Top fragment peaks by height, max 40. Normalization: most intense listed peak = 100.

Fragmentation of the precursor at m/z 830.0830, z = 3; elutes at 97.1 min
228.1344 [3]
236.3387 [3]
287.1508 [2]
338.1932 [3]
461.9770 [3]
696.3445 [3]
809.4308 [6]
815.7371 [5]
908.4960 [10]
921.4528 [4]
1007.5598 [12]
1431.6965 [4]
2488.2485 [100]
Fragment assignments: 2488.2485 = parent, 1007.5598 = b10, 908.4960 = b9, 809.4308 = b8, 921.4528 = y8, 696.3445 = b7, 338.1932 = y6(2+)
Call: (pyro)-QSANRGVLVVMNDTVMDGRDVTK
Estimated confidence: 0.90
PTMs: cyclisation to pyroglutamate on the N-terminus
Chemical formula: C102H174N32O36S2
Bonds covered: 6 of 22
Measured neutral mass: 2487.227 Da

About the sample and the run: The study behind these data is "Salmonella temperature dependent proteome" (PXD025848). The origin of the sample is Salmonella enterica subsp. enterica serovar Typhimurium str. 14028S. For digestion, trypsin was used. Note that the instrument was Q Exactive.